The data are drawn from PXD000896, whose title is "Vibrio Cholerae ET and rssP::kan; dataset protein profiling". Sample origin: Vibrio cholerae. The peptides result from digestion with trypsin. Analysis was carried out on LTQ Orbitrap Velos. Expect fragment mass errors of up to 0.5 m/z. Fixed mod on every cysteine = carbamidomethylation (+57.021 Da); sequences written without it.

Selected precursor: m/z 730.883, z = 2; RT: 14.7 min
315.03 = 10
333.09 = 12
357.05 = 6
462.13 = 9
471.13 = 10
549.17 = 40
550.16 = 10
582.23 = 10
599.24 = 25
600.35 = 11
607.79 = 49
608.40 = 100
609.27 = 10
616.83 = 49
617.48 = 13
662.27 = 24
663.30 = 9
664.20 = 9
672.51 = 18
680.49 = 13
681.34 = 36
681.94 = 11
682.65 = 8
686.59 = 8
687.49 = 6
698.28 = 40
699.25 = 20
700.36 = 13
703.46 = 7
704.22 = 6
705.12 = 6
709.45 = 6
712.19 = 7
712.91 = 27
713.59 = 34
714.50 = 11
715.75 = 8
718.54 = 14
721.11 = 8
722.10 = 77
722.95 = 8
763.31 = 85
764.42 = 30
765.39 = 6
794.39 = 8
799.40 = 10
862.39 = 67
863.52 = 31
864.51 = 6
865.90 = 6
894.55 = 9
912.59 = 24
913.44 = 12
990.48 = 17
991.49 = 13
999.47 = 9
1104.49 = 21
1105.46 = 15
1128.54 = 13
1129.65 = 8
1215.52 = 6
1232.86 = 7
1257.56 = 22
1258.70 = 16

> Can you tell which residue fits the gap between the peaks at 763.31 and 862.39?
For a gap of 99.08, the match is valine (V), with residue mass 99.07.

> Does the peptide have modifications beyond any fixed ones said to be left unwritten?
No modification to report.

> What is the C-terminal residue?
Lysine, K.

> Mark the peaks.
333.09  y3 +EGK
462.13  y4 +E
549.17  y5 +S
662.27  y6 +L
763.31  y7 +T
862.39  y8 +V
990.48  y9 +K
1104.49  y10 +N
616.83  y11²⁺ +Q
357.05  b3 +VEQ
471.13  b4 +N
599.24  b5 +K
698.28  b6 +V
799.40  b7 +T
912.59  b8 +L
999.47  b9 +S
1128.54  b10 +E
1257.56  b11 +E
1215.52  y11-NH3
607.79  y11-H2O²⁺
582.23  b5-NH3
681.34  y12²⁺ or b6-NH3
722.10  prec-H2O²⁺
550.16  y5 M+1
600.35  b5 M+1
663.30  y6 M+1
699.25  b6 M+1
764.42  y7 M+1
863.52  y8 M+1
913.44  b8 M+1
991.49  y9 M+1
1105.46  y10 M+1
1129.65  b10 M+1
1258.70  b11 M+1

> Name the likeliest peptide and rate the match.
* VEQNKVTLSEEGK, 0.99

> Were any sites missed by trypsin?
1, after K5.

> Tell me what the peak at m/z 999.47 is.
m/z 999.47, ion b9, the first 9 residues (VEQNKVTLS), charge 1+.

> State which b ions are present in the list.
b3, b4, b5, b6, b7, b8, b9, b10 and b11.